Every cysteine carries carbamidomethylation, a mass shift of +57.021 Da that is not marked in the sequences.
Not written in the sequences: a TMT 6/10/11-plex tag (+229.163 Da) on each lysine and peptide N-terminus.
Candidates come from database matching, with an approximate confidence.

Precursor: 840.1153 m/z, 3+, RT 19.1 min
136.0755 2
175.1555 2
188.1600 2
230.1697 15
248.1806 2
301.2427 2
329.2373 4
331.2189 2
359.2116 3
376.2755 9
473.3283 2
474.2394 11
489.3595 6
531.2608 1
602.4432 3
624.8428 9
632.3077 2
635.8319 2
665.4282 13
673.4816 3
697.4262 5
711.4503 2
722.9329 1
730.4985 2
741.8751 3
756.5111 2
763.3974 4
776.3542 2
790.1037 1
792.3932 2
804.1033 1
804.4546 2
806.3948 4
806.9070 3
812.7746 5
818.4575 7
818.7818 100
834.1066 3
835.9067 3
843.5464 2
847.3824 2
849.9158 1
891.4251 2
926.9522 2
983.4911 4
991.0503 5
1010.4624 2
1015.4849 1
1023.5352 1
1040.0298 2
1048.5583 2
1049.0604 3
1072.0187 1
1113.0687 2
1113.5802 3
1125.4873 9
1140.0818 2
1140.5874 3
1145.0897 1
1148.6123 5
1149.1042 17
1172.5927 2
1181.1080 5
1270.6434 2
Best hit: EDGTGSAYDKESM(ox)AIIK
Confidence: confident, 99%
PTMs: oxidation on M13; Theoretical neutral mass: 2517.3241 Da; Precursor mass error: -0.0 ppm; Intensity explained: 62%; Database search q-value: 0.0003; Taxon: Gallus gallus; Precursor neutral mass: 2517.324 Da
Peak labels:
136.0755 2 Y immonium
175.1555 2 none
188.1600 2 none
230.1697 15 cleaved tag
248.1806 2 none
301.2427 2 none
329.2373 4 none
331.2189 2 a1
359.2116 3 b1
376.2755 9 y1
473.3283 2 none
474.2394 11 b2
489.3595 6 y2
531.2608 1 b3
602.4432 3 y3
624.8428 9 none
632.3077 2 b4
635.8319 2 none
665.4282 13 y8-CH4SO²⁺
673.4816 3 y4
697.4262 5 y8²⁺
711.4503 2 none
722.9329 1 none
730.4985 2 none
741.8751 3 b10²⁺
756.5111 2 y5-CH4SO
763.3974 4 none
776.3542 2 b6
790.1037 1 none
792.3932 2 none
804.1033 1 none
804.4546 2 none
806.3948 4 b11²⁺
806.9070 3 none
812.7746 5 none
818.4575 7 none
818.7818 100 parent-CH4SO³⁺
834.1066 3 parent-H2O³⁺
835.9067 3 none
843.5464 2 y6-CH4SO
847.3824 2 none
849.9158 1 b12²⁺
891.4251 2 none
926.9522 2 none
983.4911 4 none
991.0503 5 none
1010.4624 2 b8
1015.4849 1 b15²⁺
1023.5352 1 none
1040.0298 2 none
1048.5583 2 none
1049.0604 3 none
1072.0187 1 none
1113.0687 2 none
1113.5802 3 none
1125.4873 9 b9
1140.0818 2 none
1140.5874 3 none
1145.0897 1 none
1148.6123 5 none
1149.1042 17 none
1172.5927 2 none
1181.1080 5 none
1270.6434 2 none

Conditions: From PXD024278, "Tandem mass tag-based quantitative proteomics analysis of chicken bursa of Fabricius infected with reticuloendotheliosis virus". Species sampled: Gallus gallus. Digestion protease: trypsin. Which instrument and fragmentation? Q Exactive Plus and HCD.